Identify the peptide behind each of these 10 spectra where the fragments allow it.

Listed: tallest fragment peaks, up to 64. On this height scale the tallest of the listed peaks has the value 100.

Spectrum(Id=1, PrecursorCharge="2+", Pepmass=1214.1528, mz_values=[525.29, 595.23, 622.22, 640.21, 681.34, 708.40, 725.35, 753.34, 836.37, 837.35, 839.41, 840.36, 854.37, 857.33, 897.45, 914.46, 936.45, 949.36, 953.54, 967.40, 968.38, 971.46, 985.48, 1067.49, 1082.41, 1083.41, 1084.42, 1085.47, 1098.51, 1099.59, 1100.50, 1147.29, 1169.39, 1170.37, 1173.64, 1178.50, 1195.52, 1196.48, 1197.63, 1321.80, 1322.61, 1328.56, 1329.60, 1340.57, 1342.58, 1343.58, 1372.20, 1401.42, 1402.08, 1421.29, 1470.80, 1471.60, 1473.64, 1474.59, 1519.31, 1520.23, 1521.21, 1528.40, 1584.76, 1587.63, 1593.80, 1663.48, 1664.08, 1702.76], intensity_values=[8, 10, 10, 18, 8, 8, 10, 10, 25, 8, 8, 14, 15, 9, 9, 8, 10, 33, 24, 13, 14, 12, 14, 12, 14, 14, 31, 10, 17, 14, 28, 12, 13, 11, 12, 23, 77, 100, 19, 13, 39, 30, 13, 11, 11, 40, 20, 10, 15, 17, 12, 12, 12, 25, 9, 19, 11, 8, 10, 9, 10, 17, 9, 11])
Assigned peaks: 1343.58 -> y12 | 1474.59 -> y13 | 1587.63 -> y14 | 1702.76 -> y15 | 725.35 -> b7 | 840.36 -> b8 | 953.54 -> b9 | 1084.42 -> b10 | 971.46 -> y9-NH3 | 595.23 -> b6-NH3 | 708.40 -> b7-NH3 | 936.45 -> b9-NH3 | 1067.49 -> b10-NH3 | 1195.52 -> b11-H2O | 1196.48 -> b11-NH3 | 1100.50 -> y10-NH3 or y20++ | 1085.47 -> b10 M+1 | 1197.63 -> b11-NH3 M+1
Peptide call: NLEALALDLMEPEQAVDLTLPK(+4)
Certainty: 0.60
Alternatives: none of these, 0.40

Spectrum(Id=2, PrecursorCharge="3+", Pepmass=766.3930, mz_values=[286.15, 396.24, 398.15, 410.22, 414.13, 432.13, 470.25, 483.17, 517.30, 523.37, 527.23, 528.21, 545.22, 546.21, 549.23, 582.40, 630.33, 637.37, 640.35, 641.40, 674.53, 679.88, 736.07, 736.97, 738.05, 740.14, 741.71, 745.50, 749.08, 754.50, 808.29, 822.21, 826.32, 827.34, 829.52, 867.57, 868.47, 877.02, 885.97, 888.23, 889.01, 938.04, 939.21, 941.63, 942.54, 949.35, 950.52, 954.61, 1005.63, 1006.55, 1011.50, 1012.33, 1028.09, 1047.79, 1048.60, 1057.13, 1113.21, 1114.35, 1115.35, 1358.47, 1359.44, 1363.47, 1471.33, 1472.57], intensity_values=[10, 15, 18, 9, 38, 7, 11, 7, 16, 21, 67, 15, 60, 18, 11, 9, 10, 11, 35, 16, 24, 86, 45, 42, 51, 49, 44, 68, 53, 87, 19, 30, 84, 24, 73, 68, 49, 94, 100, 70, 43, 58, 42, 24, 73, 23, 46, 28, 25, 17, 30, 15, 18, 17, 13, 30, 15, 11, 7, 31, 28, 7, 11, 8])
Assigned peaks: 286.15 -> y2 | 414.13 -> y3 | 527.23 -> y4 | 640.35 -> y5 | 826.32 -> y7 | 470.25 -> y8++ | 877.02 -> y15++ | 950.52 -> y16++ | 398.15 -> b5 | 545.22 -> b6 | 1358.47 -> b13 | 679.88 -> b13++ | 736.07 -> b14++ | 829.52 -> b16++ | 885.97 -> b17++ | 942.54 -> b18++ | 1057.13 -> b20++ | 808.29 -> y7-H2O | 549.23 -> b11-H2O++ | 528.21 -> y4 M+1 | 546.21 -> b6 M+1 | 641.40 -> y5 M+1 | 827.34 -> y7 M+1 | 1359.44 -> b13 M+1
Peptide call: VGIGAFPTEQDNEIGELLQTR(+10)
Certainty: 0.90
Alternatives: none in contention
Modifications: a heavy SILAC label on R21
Molecular formula: C93[13C]6H159N23[15N]4O35
Calculated monoisotopic mass: 2296.1575 Da
Precursor mass error: -0.1 ppm

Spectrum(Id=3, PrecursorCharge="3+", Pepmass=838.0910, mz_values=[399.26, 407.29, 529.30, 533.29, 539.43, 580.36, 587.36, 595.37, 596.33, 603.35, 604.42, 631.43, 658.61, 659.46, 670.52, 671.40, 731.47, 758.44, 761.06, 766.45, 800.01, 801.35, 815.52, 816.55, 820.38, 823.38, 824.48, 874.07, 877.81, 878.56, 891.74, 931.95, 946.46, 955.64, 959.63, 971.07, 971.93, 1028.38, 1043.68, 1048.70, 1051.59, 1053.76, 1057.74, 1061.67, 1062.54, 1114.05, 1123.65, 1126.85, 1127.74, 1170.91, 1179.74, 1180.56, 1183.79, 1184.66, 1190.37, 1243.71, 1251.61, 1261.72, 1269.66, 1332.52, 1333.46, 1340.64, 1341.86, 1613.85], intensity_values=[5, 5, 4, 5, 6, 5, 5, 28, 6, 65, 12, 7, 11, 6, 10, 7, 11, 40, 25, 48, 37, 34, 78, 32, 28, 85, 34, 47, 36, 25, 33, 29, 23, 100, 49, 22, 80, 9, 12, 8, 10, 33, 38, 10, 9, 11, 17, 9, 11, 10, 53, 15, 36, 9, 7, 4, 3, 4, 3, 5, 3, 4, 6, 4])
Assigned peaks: 399.26 -> y3 | 595.37 -> y5 | 758.44 -> y6 | 815.52 -> y7 | 1043.68 -> y9 | 1243.71 -> y11 | 971.93 -> y18++ | 670.52 -> b6 | 1269.66 -> b12 | 1340.64 -> b13 | 800.01 -> b15++ | 877.81 -> b17++ | 959.63 -> b18++ | 1057.74 -> b20++ | 1179.74 -> b22++ | 1251.61 -> b12-H2O | 1048.70 -> b20-H2O++ | 1114.05 -> b21-H2O++ | 596.33 -> y5 M+1 | 816.55 -> y7 M+1
Peptide call: GYVK(+8)DVDDGLQAAEEVGYPVMIK(+8)
Certainty: 0.99
Alternatives: none in contention
Modifications: a heavy SILAC label on K4 and a heavy SILAC label on K23
Molecular formula: C99[13C]12H174N22[15N]4O37S
Calculated monoisotopic mass: 2511.2538 Da
Precursor mass error: -1.0 ppm

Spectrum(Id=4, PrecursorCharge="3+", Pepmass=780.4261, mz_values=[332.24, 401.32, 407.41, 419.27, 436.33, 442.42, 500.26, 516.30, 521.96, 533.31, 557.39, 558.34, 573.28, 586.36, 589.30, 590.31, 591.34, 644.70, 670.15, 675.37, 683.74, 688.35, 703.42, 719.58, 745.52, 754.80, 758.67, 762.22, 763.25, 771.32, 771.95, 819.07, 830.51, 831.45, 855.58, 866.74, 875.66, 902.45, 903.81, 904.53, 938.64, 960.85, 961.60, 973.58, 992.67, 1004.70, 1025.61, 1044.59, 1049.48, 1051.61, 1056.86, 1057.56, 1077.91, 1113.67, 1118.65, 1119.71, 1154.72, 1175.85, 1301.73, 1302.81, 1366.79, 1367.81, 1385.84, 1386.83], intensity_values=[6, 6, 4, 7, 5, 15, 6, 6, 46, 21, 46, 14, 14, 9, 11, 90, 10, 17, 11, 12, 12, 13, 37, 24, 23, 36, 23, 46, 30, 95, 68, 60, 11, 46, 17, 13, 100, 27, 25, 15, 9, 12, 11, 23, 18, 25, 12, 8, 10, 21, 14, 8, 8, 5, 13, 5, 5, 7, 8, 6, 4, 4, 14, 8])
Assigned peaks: 332.24 -> y2 | 419.27 -> y3 | 533.31 -> y4 | 590.31 -> y5 | 703.42 -> y6 | 831.45 -> y7 | 902.45 -> y8 | 973.58 -> y9 | 1044.59 -> y10 | 992.67 -> y18++ | 1113.67 -> y20++ | 745.52 -> b6 | 938.64 -> b8 | 1051.61 -> b9 | 1366.79 -> b12 | 719.58 -> b13++ | 754.80 -> b14++ | 819.07 -> b15++ | 875.66 -> b16++ | 1004.70 -> b19++ | 401.32 -> y3-H2O | 516.30 -> y4-NH3 | 573.28 -> y5-NH3 | 866.74 -> b16-H2O++ | 675.37 -> b12-NH3++ or b12-H2O++ | 591.34 -> y5 M+1 | 1367.81 -> b12 M+1
Peptide call: LLEFNQGK(+8)LPFAAAQIGNSFR(+10)
Certainty: 0.99
Alternatives: none in contention
Modifications: a heavy SILAC label on K8 and a heavy SILAC label on R21
Molecular formula: C95[13C]12H165N23[15N]6O29
Calculated monoisotopic mass: 2338.2553 Da
Precursor mass error: +0.5 ppm

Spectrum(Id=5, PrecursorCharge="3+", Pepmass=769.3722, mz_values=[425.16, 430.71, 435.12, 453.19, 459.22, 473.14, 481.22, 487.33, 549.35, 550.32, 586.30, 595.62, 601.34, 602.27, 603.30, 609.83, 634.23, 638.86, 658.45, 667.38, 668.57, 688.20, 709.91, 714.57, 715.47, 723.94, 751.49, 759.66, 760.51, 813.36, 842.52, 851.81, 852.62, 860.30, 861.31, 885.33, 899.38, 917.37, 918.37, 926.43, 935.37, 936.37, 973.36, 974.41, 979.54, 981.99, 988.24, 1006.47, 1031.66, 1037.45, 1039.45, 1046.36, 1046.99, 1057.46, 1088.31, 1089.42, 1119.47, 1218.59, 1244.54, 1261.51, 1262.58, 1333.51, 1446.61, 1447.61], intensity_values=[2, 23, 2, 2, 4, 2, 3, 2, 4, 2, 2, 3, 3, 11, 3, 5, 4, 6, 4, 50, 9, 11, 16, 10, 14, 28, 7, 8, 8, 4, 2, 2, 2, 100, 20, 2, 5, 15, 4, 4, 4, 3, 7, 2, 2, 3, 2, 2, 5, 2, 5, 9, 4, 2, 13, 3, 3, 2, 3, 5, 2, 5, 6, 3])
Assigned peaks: 634.23 -> y5 | 860.30 -> y7 | 430.71 -> y7++ | 973.36 -> y8 | 487.33 -> y8++ | 1088.31 -> y9 | 1244.54 -> y11 | 917.37 -> y15++ | 981.99 -> y16++ | 1046.36 -> y17++ | 473.14 -> b4 | 586.30 -> b5 | 899.38 -> b7 | 1119.47 -> b9 | 1218.59 -> b10 | 609.83 -> b10++ | 1333.51 -> b11 | 667.38 -> b11++ | 1446.61 -> b12 | 723.94 -> b12++ | 861.31 -> y7 M+1 | 974.41 -> y8 M+1 | 1089.42 -> y9 M+1 | 1447.61 -> b12 M+1
Peptide call: ITEELQK(cam)YGVDIPEDENEK
Certainty: 0.70
Alternatives: none of these, 0.30

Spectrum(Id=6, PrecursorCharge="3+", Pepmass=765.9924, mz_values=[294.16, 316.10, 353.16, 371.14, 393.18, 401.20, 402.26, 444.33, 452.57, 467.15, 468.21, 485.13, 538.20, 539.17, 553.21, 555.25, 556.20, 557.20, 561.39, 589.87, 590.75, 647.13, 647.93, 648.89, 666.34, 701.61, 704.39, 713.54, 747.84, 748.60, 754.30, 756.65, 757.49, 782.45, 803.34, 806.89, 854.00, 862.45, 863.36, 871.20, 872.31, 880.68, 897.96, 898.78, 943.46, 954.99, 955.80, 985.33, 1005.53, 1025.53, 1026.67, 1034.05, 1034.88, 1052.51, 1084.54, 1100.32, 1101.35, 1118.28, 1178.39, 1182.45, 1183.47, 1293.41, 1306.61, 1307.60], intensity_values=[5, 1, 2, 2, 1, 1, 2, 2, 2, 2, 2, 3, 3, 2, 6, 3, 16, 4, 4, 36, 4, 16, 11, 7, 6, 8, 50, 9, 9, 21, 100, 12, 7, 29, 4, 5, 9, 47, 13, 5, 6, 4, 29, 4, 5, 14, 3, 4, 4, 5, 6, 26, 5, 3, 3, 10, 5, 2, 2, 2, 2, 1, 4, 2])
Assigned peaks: 553.21 -> y4 | 666.34 -> y5 | 803.34 -> y6 | 561.39 -> y9++ | 589.87 -> y10++ | 647.13 -> y11++ | 704.39 -> y12++ | 754.30 -> y13++ | 782.45 -> y14++ | 862.45 -> y15++ | 897.96 -> y16++ | 954.99 -> y17++ | 1005.53 -> y18++ | 1034.05 -> y19++ | 1084.54 -> y20++ | 485.13 -> b5-NH3 | 555.25 -> b6-H2O | 556.20 -> b6-NH3 | 985.33 -> b10-H2O | 1100.32 -> b11-H2O | 806.89 -> b16-H2O++ | 943.46 -> b18-H2O++ | 1052.51 -> b20-H2O++ | 557.20 -> b6-NH3 M+1 | 1101.35 -> b11-H2O M+1
Peptide call: QTGTNAC(cam)GVNN(deam)GGC(cam)THLC(cam)FAR
Certainty: 0.98
Alternatives: none in contention
Modifications: carbamidomethylation on C7, deamidation on N11, carbamidomethylation on C14 and carbamidomethylation on C18
Molecular formula: C90H142N32O33S3
Calculated monoisotopic mass: 2294.9579 Da
Precursor mass error: -1.1 ppm

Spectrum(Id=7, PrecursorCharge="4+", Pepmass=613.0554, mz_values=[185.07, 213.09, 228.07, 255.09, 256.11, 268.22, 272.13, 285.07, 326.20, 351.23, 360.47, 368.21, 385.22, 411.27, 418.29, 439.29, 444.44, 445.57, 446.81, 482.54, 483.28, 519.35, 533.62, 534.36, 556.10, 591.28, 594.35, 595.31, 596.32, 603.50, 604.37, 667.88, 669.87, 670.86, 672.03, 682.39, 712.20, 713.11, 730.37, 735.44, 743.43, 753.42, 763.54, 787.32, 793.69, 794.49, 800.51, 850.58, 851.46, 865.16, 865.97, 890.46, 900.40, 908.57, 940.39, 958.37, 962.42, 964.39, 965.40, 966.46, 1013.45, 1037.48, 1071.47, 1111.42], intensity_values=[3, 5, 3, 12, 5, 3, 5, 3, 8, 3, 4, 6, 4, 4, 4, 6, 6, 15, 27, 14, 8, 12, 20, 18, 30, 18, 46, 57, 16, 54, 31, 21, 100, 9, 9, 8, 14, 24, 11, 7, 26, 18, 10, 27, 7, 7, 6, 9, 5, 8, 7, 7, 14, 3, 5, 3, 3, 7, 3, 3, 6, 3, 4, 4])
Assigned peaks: 1013.45 -> y9 | 669.87 -> y12++ | 743.43 -> y13++ | 865.16 -> y15++ | 591.28 -> b5 | 418.29 -> b7++ | 964.39 -> b8 | 1111.42 -> b9 | 556.10 -> b9++ | 753.42 -> b13-H2O++
Peptide call: LR(+6)FPAEDEFPDLSAHNNHMAK(+4)
Certainty: 0.90
Alternatives: none in contention
Modifications: a heavy SILAC label on R2 and a SILAC label on K21
Molecular formula: C101[13C]6H155[2H]4N31O33S
Calculated monoisotopic mass: 2448.1890 Da
Precursor mass error: +1.4 ppm

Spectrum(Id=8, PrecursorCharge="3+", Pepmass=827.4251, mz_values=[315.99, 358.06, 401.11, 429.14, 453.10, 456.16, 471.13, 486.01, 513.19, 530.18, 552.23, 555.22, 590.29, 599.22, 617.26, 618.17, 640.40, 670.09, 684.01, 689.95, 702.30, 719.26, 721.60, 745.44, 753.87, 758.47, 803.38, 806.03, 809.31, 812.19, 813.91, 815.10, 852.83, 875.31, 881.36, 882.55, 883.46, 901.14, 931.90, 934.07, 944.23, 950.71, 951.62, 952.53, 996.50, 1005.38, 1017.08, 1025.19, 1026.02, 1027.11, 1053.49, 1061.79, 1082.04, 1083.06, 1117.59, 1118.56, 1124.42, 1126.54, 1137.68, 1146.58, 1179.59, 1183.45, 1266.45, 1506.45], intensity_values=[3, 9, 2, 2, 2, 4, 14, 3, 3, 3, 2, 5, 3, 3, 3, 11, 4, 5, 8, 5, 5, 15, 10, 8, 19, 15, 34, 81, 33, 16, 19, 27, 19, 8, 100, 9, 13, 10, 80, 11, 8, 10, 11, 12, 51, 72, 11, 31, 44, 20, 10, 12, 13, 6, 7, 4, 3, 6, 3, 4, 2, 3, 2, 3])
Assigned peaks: none
Peptide call: not identified

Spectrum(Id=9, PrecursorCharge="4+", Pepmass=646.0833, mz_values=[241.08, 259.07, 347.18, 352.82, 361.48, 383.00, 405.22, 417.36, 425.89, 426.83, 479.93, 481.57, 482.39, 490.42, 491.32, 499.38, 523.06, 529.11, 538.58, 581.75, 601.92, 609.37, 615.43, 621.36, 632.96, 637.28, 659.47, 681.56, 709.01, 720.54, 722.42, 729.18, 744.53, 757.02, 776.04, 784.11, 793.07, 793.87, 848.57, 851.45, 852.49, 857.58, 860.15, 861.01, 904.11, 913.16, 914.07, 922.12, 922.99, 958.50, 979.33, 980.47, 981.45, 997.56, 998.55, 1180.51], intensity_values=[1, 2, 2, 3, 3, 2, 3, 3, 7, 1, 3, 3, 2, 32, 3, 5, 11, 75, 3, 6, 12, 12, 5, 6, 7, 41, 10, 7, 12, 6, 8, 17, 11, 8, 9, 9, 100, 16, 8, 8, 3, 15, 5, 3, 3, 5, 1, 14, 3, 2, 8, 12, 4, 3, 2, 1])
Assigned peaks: 405.22 -> y3 | 621.36 -> y5 | 958.50 -> y8 | 479.93 -> y8++ | 601.92 -> y10++ | 659.47 -> y11++ | 709.01 -> y12++ | 744.53 -> y13++ | 793.07 -> y14++ | 529.11 -> y14+++ | 857.58 -> y15++ | 922.12 -> y16++ | 776.04 -> y20+++ | 997.56 -> b8 | 499.38 -> b8++ | 632.96 -> b11++ | 784.11 -> y14-H2O++ | 523.06 -> y14-H2O+++ | 848.57 -> y15-H2O++ | 609.37 -> b5-NH3 | 722.42 -> b6-NH3 | 851.45 -> b7-NH3 | 980.47 -> b8-NH3 | 490.42 -> b8-H2O++ | 852.49 -> b7-NH3 M+1 | 981.45 -> b8-NH3 M+1 | 998.55 -> b8 M+1
Peptide call: QQIK(cam)ALEEPAVDMLHTVTDMVR
Certainty: 0.60
Alternatives: (cam)-QQIKALEEPAVDMLHTVTDMVR, 0.10; none of these, 0.30

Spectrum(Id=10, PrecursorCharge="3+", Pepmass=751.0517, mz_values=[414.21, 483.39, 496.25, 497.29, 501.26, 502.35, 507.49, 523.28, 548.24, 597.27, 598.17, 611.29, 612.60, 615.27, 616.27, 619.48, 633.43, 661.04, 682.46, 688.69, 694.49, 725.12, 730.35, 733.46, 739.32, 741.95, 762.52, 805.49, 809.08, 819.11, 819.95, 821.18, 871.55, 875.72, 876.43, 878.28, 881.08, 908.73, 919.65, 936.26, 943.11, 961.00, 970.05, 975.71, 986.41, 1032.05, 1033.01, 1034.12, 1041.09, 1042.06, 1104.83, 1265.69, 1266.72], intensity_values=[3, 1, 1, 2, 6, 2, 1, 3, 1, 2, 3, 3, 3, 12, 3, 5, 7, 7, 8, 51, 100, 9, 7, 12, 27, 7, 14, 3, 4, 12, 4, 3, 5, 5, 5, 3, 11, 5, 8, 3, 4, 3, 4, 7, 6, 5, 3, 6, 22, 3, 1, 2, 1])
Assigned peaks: 414.21 -> y3 | 501.26 -> y4 | 615.27 -> y5 | 986.41 -> y8 | 943.11 -> y15++ | 1041.09 -> y17++ | 694.49 -> y17+++ | 496.25 -> b5 | 1265.69 -> b11 | 633.43 -> b11++ | 762.52 -> b13++ | 819.11 -> b14++ | 919.65 -> b16++ | 970.05 -> b17++ | 1034.12 -> b18++ | 597.27 -> y5-H2O | 688.69 -> b12-H2O++ or y17-H2O+++ | 502.35 -> y4 M+1 | 616.27 -> y5 M+1 | 1266.72 -> b11 M+1
Peptide call: GIPVELWAHYVEELNSTQR(+10)
Certainty: 0.99
Alternatives: none in contention
Modifications: a heavy SILAC label on R19
Molecular formula: C95[13C]6H153N23[15N]4O31
Calculated monoisotopic mass: 2250.1309 Da
Precursor mass error: +1.1 ppm

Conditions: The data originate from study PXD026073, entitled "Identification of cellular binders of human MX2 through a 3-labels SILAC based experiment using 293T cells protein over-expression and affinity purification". Sample: Homo sapiens. The study searches for cellular proteins that bind the interferon-induced antiviral protein MX2 in human 293T cells. Tagged MX2, MX1, the MX2 R11-13A mutant, GFP or GFP fused to the MX2 amino-terminal domain, or empty vector were over-expressed in cells labelled by 3-plex SILAC, affinity purified, pooled and compared by binding protein ratios. The digest was prepared with trypsin. Instrument | LTQ Orbitrap Velos. Fragments were measured at unit resolution, so match them within 0.5 m/z.